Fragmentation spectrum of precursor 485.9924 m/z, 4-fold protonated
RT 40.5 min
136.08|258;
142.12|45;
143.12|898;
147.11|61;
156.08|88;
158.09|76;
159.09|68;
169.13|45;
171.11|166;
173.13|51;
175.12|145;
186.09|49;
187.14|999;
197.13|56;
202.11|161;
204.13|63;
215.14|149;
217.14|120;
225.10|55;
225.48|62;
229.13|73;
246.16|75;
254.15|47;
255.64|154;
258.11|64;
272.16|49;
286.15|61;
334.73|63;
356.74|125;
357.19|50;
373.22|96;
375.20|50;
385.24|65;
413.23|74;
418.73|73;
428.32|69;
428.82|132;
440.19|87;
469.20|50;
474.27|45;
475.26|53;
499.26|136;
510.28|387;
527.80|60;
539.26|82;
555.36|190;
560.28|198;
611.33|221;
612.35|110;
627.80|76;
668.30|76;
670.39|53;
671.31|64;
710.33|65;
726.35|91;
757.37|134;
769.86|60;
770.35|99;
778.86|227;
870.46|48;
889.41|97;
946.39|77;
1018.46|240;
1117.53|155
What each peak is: y1 156.08, y3 413.23, y4 510.28, y4++ 255.64, y5 611.33, y6 726.35, y7 889.41, y8 1018.46, y9 1117.53, y10++ 627.80, y11++ 671.31, y13++ 778.86, b2 171.11, b3 272.16, y13-H2O++ 769.86, y13-NH3++ 770.35, b3-H2O 254.15, a2 143.12, internal-IT-CO 187.14, internal-IT-H2O 197.13, internal-IT 215.14, internal-SH 225.10, internal-NTSH 440.19, imm. Y 136.08
ID: GITINTSHVEYDTPTRH (prob. 0.99)
Modifications: none; Theoretical neutral mass: 1939.9388 Da; Precursor mass error: +0.9 ppm; Bonds covered: 13 of 16; Neutral mass: 1939.940 Da; Cleavage: one end was not made by the enzyme; Order not fixed by the main ion series: G1-I2, N5-T6, T15-R16

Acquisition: Proteins were subjected to digestion with trypsin. Fragmentation was carried out by HCD, with Q Exactive HF as the instrument.